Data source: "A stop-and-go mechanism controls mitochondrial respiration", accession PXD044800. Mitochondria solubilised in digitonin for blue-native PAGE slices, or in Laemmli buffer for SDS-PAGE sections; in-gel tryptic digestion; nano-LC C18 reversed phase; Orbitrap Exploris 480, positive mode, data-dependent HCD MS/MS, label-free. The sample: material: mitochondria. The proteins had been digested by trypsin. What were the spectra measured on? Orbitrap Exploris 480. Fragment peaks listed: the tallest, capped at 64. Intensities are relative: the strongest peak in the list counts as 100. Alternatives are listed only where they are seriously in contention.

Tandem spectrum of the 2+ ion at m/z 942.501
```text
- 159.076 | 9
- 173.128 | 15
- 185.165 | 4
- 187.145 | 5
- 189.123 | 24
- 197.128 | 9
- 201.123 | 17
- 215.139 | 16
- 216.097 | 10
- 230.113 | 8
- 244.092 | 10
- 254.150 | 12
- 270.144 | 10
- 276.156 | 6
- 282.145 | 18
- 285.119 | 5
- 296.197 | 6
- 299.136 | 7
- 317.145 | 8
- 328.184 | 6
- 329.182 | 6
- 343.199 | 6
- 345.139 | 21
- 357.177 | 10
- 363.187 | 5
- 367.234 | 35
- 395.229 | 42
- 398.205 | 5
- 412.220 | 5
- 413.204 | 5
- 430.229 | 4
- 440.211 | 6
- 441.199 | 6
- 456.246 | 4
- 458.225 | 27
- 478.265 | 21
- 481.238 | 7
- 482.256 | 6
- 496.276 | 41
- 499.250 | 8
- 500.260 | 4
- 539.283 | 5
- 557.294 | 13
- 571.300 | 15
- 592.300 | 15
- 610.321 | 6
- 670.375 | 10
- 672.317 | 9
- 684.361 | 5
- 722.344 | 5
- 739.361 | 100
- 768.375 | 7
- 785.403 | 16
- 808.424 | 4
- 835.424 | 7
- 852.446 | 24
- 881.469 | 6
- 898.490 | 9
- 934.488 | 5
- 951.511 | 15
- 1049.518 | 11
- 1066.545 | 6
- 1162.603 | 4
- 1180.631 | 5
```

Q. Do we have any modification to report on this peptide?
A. Yes, cyclisation to pyroglutamate on the N-terminus.

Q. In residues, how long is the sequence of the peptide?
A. It contains 19 residues.

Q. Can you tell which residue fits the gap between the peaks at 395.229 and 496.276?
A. The interval measures 101.047 and matches threonine (T), residue mass 101.048.

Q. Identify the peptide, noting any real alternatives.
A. (pyro)-QAVITNELVDIITGASSLG
Conf.: very high

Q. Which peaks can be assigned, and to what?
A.
ion	m/z
y2	189.123
y3	276.156
y4	363.187
b3	282.145
b4	395.229
b5	496.276
b6	610.321
b7	739.361
b8	852.446
b9	951.511
b10	1066.545
b5-H2O	478.265
b8-NH3	835.424
b9-NH3	934.488
b10-NH3	1049.518
b11-NH3	1162.603
a3	254.150
a4	367.234
internal TG	159.076
internal SL-CO	173.128
internal IT-CO	187.145
internal IT-H2O	197.128
internal SL	201.123
internal IT	215.139
internal TN	216.097
internal TGA	230.113
internal NE	244.092
internal TGAS	317.145
internal LVD	328.184
internal ITN	329.182
internal ITGA	343.199
internal TNE	345.139
internal NEL	357.177
internal NELV	456.246
internal ITNE	458.225

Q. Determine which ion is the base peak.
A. The peak at m/z 739.361 belongs to b7, i.e. the first 7 residues (QAVITNE), charge 1+.

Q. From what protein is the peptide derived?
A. ATP synthase subunit gamma, mitochondrial (ATP3, P38077), residues 293 to 311.

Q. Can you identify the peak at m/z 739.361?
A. At m/z 739.361 the ion is b7, which denotes the first 7 residues (QAVITNE), charge 1+.